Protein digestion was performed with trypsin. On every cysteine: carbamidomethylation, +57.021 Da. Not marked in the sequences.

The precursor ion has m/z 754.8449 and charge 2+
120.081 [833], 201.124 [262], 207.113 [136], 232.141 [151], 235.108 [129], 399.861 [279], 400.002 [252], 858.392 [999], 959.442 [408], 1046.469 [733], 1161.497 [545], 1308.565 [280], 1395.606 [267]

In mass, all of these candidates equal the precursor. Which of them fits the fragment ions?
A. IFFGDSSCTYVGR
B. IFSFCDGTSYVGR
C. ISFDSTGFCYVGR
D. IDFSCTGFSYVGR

C: ISFDSTGFCYVGR. Matched b and y ions: 2 for A, 3 for B, 8 for C and 3 for D.

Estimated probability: 99%
Peak annotations:
| m/z | ion |
|---|---|
| 120.081 | immonium F |
| 201.124 | b2 |
| 207.113 | internal SF-CO |
| 232.141 | y2 |
| 235.108 | internal SF |
| 858.392 | y7 |
| 959.442 | y8 |
| 1046.469 | y9 |
| 1161.497 | y10 |
| 1308.565 | y11 |
| 1395.606 | y12 |